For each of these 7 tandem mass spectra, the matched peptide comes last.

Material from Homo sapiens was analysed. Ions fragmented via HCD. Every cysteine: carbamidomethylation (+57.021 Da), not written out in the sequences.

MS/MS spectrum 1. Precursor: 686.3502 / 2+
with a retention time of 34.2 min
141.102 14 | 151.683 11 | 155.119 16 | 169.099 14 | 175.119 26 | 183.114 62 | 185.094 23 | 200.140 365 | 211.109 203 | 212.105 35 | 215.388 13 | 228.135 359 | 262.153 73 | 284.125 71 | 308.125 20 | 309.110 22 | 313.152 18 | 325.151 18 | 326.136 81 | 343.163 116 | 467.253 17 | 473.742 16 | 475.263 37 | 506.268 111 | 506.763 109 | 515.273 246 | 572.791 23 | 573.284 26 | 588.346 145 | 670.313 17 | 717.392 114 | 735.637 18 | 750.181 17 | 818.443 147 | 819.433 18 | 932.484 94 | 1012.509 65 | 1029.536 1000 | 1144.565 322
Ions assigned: y9 1029.536; a2 200.140; b2 228.135; y10 1144.565; y9^2 515.273; b2-NH3 211.109; y7 818.443; y5 588.346; b3 343.163; y6 717.392; y9-H2O^2 506.268; y9-NH3^2 506.763; y8 932.484; b3-NH3 326.136; y2 262.153; y9-NH3 1012.509; y4 475.263; internal PN 212.105; y1 175.119; y10^2 572.791; b3-H2O 325.151; internal PNT 313.152
Rank 1: NLDPNTELNVSR (0.99)
Bonds covered: 9 of 11 | Species: Homo sapiens

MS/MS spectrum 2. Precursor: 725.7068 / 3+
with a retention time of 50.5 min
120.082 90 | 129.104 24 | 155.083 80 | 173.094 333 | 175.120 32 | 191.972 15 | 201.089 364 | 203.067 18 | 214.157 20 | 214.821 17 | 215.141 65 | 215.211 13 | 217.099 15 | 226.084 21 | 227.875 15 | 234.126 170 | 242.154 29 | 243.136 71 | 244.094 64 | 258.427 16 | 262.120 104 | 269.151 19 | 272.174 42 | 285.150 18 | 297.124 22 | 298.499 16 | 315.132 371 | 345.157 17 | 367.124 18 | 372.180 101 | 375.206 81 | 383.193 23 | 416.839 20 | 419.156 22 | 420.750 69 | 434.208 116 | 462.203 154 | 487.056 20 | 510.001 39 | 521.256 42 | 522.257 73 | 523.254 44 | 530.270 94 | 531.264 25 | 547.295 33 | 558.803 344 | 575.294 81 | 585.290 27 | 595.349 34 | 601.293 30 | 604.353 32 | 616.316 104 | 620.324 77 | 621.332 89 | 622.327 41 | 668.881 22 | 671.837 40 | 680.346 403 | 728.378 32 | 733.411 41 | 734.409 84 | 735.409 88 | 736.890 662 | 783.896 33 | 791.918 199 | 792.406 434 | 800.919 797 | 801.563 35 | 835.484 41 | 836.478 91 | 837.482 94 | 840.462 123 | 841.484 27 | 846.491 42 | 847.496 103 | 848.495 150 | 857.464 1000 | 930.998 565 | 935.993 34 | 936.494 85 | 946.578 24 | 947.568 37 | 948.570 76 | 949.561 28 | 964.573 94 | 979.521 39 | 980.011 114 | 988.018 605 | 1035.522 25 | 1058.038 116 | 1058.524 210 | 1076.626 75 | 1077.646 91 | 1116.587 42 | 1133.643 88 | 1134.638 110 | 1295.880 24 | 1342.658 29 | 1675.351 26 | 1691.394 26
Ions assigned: y14^2 857.464; y13^2 800.919; y12^2 736.890; y16^2 988.018; y15^2 930.998; y13-NH3^2 792.406; y11^2 680.346; b3 315.132; b2 201.089; y9^2 558.803; a2 173.094; y13-H2O^2 791.918; internal NF-CO 234.126; b4 462.203; a4 434.208; internal NF 262.120; y10^2 616.316; imm. F 120.082; b5 575.294; internal NFL 375.206; y7^2 420.750; internal EN 244.094; y2 272.174; y11-NH3^2 671.837; a5 547.295; y1 175.120; y12-NH3^2 728.378; y11-NH3 1342.658; internal LQ 242.154; b3-H2O 297.124; internal EN-H2O 226.084; internal LQ-CO 214.157
Rank 1: AENFLQIQDFEGLQNRPR (0.99)
Bonds covered: 11 of 17 | Species: Homo sapiens

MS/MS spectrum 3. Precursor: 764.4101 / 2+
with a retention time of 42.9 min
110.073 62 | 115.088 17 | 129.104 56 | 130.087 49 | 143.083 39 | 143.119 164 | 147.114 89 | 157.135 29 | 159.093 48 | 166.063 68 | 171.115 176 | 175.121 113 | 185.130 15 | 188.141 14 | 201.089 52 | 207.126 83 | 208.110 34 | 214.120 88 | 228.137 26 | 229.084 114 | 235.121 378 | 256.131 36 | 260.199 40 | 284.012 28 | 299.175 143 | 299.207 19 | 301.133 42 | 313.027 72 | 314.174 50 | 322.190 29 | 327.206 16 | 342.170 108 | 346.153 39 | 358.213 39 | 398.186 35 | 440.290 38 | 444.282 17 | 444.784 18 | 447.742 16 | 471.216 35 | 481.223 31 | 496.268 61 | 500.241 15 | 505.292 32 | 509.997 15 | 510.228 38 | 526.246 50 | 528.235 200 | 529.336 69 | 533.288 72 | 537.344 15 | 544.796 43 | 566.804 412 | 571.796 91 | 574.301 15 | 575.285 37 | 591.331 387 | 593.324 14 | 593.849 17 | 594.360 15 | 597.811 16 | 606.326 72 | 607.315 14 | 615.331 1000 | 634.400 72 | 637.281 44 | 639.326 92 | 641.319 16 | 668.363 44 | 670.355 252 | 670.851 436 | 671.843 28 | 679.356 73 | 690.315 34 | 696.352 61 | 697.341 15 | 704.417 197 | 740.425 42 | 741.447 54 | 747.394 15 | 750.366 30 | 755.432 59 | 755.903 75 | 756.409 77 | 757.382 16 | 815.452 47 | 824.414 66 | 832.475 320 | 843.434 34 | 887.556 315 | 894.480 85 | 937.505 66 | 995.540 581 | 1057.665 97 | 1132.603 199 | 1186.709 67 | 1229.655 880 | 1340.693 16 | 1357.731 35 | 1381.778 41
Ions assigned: y10^2 615.331; y10 1229.655; y8 995.540; y11-NH3^2 670.851; y9^2 566.804; y5 591.331; internal PH 235.121; y7 832.475; y11-H2O^2 670.355; y9 1132.603; y6 704.417; b2 171.115; a2 143.119; b3 299.175; y1 175.121; internal PHYQL 639.326; internal PH-CO 207.126; precursor-NH3^2+i 756.409; precursor-NH3^2 755.903; y11^2 679.356; b5 533.288; y10-H2O^2 606.326; b8 937.505; b7 824.414; imm. H 110.073; b6 696.352; internal QPHY 526.246; y7-NH3 815.452; a6 668.363; internal HY 301.133; internal PHY 398.186; a5 505.292; y2 322.190; internal VQ 228.137; y11-NH3 1340.693; y5-NH3 574.301
Rank 1: AVQPHYQLPTAFR (0.99)
Bonds covered: 9 of 12 | Species: Homo sapiens

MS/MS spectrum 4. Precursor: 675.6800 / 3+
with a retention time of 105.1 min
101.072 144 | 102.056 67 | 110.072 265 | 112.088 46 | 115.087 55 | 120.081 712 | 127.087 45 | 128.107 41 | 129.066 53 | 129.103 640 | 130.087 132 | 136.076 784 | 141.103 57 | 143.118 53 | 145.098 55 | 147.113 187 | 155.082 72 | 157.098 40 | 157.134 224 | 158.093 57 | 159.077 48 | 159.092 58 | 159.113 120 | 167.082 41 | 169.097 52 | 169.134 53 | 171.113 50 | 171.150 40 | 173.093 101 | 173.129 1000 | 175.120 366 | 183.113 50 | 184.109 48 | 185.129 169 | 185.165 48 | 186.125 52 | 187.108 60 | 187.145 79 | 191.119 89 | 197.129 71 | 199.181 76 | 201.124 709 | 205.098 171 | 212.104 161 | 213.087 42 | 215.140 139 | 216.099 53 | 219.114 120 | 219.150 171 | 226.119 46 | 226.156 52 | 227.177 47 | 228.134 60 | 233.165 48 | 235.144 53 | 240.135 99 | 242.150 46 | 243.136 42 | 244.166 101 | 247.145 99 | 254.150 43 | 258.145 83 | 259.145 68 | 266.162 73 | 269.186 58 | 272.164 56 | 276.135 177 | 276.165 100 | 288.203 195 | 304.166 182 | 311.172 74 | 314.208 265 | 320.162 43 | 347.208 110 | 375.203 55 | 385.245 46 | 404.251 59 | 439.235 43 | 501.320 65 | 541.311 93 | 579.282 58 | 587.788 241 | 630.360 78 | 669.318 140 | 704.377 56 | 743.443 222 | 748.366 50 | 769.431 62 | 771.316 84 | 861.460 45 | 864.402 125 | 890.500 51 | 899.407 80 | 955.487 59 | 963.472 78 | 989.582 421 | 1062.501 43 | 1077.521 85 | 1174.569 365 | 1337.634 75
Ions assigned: a2 173.129; imm. Y 136.076; imm. F 120.081; b2 201.124; y1-H2O 129.103; y9 1174.569; imm. H 110.072; b3 314.208; y9^2 587.788; internal LA-CO 157.134; y1 147.113; internal FGV 304.166; internal AFG 276.135; internal FG 205.098; internal LA 185.129; internal PN 212.104; y10^2 669.318; y1-NH3 130.087; y6 864.402; internal AF 219.114; y4 541.311; internal AF-CO 191.119; y8 1077.521; y2-H2O 258.145; y7 963.472; internal LL-CO 199.181; y10 1337.634; internal PNV 311.172; internal HK 266.162; imm. E 102.056; y3 404.251; y5 704.377; internal AFGV 375.203; b2-H2O 183.113; internal PN-CO 184.109; internal LL 227.177; b4 385.245; internal GVY 320.162; internal GV 157.098
Rank 1: SLLAFGVYPNVCYHKEK (0.99)
Bonds covered: 12 of 16 | Species: Homo sapiens

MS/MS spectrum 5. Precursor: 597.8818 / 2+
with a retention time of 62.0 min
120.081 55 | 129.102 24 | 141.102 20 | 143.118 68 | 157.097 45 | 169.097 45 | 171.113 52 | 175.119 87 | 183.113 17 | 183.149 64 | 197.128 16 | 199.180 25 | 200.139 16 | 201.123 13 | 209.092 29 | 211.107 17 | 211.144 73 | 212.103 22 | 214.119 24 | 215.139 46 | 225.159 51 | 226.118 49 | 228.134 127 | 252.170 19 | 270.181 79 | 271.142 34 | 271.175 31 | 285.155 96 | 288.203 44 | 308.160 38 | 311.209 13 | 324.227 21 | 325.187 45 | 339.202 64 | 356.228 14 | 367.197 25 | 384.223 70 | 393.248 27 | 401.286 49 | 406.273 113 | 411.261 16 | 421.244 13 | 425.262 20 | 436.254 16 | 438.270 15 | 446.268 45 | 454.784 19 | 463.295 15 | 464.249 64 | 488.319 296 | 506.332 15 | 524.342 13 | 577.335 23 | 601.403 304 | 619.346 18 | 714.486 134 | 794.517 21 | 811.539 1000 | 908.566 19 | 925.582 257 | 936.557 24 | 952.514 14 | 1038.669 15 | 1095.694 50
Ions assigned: y7 811.539; y5 601.403; y4 488.319; y8 925.582; y6 714.486; internal IN 228.134; y7^2 406.273; internal GIN 285.155; y1 175.119; b3 270.181; internal PL 211.144; b4 384.223; internal GI-CO 143.118; internal PL-CO 183.149; b5-NH3 464.249; internal GI 171.113; y10 1095.694; y3 401.286; b2 157.097; internal INP 325.187; y2 288.203; y2-NH3 271.175; b4-NH3 367.197; a2 129.102; b6-NH3 577.335; internal NP 212.103; internal PLL 324.227; y7-NH3 794.517; b3-H2O 252.170; y8-NH3^2 454.784; internal LS-H2O 183.113; internal PLLS 411.261; internal IN-CO 200.139; internal INPL 438.270; y9 1038.669; y8^2 463.295; a4 356.228; internal LS 201.123; internal PLLSI 524.342
Rank 1: VGINPLLSILR (0.99)
Bonds covered: 10 of 10 | Species: Homo sapiens

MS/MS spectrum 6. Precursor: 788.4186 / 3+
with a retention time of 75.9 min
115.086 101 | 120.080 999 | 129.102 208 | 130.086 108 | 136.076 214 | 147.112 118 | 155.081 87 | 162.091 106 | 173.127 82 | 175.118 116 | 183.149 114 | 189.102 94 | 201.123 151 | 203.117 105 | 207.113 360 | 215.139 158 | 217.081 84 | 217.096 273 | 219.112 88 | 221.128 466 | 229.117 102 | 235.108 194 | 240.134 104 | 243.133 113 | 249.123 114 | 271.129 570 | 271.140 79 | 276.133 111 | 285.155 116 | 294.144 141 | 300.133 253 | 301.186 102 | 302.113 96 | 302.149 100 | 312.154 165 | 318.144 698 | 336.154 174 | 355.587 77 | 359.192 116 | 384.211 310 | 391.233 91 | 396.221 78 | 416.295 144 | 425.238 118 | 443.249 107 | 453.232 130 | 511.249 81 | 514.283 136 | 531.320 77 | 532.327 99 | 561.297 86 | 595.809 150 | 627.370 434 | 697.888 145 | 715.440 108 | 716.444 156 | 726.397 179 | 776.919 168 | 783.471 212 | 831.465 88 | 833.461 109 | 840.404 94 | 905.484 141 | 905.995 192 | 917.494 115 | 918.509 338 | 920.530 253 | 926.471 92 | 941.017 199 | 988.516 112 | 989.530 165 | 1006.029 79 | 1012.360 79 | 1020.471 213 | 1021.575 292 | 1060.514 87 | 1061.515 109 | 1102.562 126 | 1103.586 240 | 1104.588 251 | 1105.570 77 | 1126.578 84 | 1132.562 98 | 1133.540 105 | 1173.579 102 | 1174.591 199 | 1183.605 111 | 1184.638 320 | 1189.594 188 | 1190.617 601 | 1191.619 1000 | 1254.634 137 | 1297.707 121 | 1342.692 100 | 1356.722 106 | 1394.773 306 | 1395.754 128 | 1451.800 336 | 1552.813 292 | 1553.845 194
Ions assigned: imm. F 120.080; b3-H2O 318.144; y6 627.370; a2 207.113; y13 1451.800; y10 1184.638; y12 1394.773; y9 1021.575; b2-H2O 217.096; y8 920.530; imm. Y 136.076; y7 783.471; y18^2 941.017; b2 235.108; y13^2 726.397; b3 336.154; y14^2 776.919; y2-H2O 201.123; y12^2 697.888; y17^2 905.484; y11 1297.707; internal GSIT 359.192; internal FAG 276.133; y15^2 833.461; b13 1342.692; y19-NH3^2 1006.029
Rank 1: FSTFAGSITGPLYTHRPPITIS (0.99)
Bonds covered: 14 of 21 | Species: Homo sapiens

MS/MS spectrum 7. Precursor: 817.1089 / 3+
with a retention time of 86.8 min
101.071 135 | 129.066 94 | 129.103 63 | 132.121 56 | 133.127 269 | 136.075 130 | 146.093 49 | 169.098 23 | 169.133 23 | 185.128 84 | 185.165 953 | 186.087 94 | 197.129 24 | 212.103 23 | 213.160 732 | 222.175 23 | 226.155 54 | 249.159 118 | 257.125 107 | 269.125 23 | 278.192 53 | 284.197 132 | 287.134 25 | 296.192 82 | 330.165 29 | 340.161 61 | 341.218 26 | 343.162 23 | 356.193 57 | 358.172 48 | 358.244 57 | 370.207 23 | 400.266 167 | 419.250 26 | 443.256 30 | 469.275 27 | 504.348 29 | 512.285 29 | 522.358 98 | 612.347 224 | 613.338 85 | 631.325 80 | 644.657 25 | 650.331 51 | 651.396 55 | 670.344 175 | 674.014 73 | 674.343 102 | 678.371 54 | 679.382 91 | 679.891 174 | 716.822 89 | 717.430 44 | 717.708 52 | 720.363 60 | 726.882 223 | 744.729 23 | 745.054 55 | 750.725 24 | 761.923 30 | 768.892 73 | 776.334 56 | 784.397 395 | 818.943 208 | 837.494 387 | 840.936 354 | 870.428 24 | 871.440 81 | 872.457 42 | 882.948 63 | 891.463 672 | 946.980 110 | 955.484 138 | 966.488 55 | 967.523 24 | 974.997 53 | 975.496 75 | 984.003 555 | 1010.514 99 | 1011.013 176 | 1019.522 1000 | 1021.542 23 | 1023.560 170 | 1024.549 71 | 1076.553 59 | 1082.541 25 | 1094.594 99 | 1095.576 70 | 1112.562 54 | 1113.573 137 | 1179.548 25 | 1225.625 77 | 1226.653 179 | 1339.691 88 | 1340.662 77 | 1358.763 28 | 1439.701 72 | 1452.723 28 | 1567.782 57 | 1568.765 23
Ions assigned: y19^2 1019.522; internal VL-CO 185.165; internal VL 213.160; y16^2 891.463; y18^2 984.003; y14^2 784.397; y7 837.494; y15^2 840.936; y5 612.347; y13^2 726.882; y19-NH3^2 1011.013; y12^2 670.344; y9 1023.560; y3 400.266; y17^2 955.484; imm. Q 101.071; internal VLA 284.197; y17-NH3^2 946.980; internal AGQ 257.125; y10 1094.594; y19-H2O^2 1010.514; internal GQ 186.087; internal AG 129.066; y12 1339.691; internal LA 185.128; y11 1225.625; y18-NH3^2 975.496; y1-H2O 129.103; y16-NH3^2 882.948; y14 1567.782; y2-H2O 226.155; y18-H2O^2 974.997; y20^3 717.708; internal AGQT 358.172; y9^2 512.285; internal TLD 330.165; y7^2 419.250; internal VLAG 341.218; internal GQT 287.134; internal LAGQ 370.207; internal GQT-H2O 269.125; internal DIN 343.162
Rank 1: [+43.0058]-RVLAGQTLDINMAGEPKPDRPK (0.90)
Bonds covered: 15 of 21 | Species: Homo sapiens